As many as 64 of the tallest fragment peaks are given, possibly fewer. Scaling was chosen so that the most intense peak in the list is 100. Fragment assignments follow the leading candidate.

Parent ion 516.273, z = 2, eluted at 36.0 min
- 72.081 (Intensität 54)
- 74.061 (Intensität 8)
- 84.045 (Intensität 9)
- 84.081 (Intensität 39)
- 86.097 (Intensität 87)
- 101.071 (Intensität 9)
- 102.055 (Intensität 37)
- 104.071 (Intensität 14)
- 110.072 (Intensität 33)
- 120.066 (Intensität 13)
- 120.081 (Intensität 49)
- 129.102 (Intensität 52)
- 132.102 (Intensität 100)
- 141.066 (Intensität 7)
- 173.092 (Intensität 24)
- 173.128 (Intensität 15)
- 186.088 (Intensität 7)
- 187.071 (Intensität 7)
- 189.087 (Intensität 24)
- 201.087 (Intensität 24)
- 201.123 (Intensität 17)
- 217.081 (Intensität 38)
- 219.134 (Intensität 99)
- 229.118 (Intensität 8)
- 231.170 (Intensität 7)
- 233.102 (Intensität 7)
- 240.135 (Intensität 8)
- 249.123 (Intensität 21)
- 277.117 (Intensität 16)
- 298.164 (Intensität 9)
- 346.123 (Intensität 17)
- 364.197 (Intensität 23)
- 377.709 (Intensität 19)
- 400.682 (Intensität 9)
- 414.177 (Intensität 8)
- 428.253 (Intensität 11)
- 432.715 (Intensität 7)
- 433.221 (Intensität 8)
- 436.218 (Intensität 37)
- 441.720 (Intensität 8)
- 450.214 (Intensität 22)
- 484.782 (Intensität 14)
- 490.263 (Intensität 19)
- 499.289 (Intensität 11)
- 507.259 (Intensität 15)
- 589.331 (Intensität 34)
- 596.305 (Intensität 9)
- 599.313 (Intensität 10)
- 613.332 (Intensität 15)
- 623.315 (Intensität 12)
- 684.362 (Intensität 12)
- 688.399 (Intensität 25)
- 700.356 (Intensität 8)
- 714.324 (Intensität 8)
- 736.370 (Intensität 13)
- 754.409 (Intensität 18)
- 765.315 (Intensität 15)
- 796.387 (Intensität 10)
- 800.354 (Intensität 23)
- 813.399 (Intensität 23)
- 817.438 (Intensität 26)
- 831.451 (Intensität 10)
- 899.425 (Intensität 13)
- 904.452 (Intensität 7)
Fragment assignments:
72.08	immonium V
84.05	immonium E-H2O
84.08	immonium K-NH3
86.10	immonium L/I
102.06	immonium E
132.10	y(1)
173.09	a(2)
201.09	b(2)
201.12	y(2)-H2O
219.13	y(2)
298.16	b(6)-H2O++
428.25	b(4)
441.72	b(9)-H2O++
499.29	b(5)
507.26	p-H2O++
596.31	b(6)-NH3
613.33	b(6)
684.36	b(7)
796.39	b(8)-NH3
813.40	b(8)
831.45	y(8)
Possible sequences:
#1 AEKVANAESL [0.99]
Mods: none
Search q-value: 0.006
Source protein: Transferrin receptor protein 1 (TFRC, P02786)
Position in protein: 265-274
Taxon: Homo sapiens
Apparently also in the isolation window: FEHKEEVL (2+), giving y(2) 231.17, b(2) 277.12, b(3) 414.18, y(6) 754.41, b(6) 800.35, b(7) 899.43

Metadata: Sampled organism(s): Homo sapiens. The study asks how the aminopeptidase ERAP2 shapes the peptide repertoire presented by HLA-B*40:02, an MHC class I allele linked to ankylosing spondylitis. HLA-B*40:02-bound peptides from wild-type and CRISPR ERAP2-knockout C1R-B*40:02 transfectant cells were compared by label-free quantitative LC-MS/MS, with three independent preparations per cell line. Experimental condition: strain: HMy2.C1R transfected with HLA-B*40:02; material: B lymphoblastoid cells; extract: HLA class I-bound peptides (W6/32 immunoaffinity, acid elution). Data were acquired on peptides that had not been treated with a protease. Data were collected with HCD fragmentation on Q Exactive.